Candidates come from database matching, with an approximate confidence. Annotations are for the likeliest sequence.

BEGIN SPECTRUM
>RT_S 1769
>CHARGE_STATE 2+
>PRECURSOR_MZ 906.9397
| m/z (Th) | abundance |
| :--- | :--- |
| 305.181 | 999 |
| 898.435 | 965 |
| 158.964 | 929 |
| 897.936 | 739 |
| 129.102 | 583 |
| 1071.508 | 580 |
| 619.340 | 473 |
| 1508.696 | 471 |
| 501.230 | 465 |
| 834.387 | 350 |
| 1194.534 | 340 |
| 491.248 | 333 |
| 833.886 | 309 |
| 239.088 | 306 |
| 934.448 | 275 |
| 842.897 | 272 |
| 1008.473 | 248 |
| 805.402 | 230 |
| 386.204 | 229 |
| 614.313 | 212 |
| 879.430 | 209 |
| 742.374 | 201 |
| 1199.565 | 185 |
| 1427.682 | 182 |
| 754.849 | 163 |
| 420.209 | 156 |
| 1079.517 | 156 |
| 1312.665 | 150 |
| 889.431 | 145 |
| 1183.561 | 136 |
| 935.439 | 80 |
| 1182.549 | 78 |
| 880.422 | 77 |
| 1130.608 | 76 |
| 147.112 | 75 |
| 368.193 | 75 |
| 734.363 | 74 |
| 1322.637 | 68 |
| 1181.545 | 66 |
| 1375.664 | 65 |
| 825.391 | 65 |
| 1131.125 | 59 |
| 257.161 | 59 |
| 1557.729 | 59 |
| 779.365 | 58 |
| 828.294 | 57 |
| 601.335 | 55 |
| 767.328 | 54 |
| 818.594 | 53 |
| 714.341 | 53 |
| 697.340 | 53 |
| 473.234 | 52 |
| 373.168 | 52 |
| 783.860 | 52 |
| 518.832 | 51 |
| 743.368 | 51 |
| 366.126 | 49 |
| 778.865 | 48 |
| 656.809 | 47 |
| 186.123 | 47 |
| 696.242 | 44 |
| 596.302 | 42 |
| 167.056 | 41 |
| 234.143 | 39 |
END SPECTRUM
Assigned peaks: y1 +K at 147.112, y3 +GT at 305.181, y4 +N(+0.98) at 420.209, y5 +A at 491.248, y6 +K at 619.340, y7 +D at 734.363, y8 +A at 805.402, y9 +E at 934.448, y10 +H at 1071.508, y11 +Q at 1199.565, y12 +I at 1312.665, y13 +D at 1427.682, y13^2 at 714.341, y14^2 +E at 778.865, b3 +AGK at 257.161, b4 +E at 386.204, b5 +D at 501.230, b6 +I at 614.313, b7 +Q at 742.374, b8 +H at 879.430, b9 +E at 1008.473, b10 +A at 1079.517, b11 +D at 1194.534, b12 +K at 1322.637, b13^2 +A at 697.340, b14 +N(+0.98) at 1508.696, b14^2 at 754.849, b16^2 +GT at 833.886, y1-H2O at 129.102, y5-H2O at 473.234, y6-H2O at 601.335, y11-H2O at 1181.545, y11-NH3 at 1182.549, y15-NH3^2 at 834.387, b4-H2O at 368.193, b6-H2O at 596.302, b13-H2O at 1375.664, parent-H2O^2 at 897.936, parent-NH3^2 at 898.435, internal-GK at 186.123, y14^2 13C at 779.365
Top hit: AGKEDIQHEADKAN(+0.98)GTK
How sure: 0.99
Precursor error: -0.1 ppm
Bonds covered: 13 of 16

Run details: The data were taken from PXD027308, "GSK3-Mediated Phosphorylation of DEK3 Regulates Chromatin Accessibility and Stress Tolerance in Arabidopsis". Organism(s): Arabidopsis thaliana. Enzymatic digestion was performed using trypsin. Data were collected with HCD fragmentation on Q Exactive.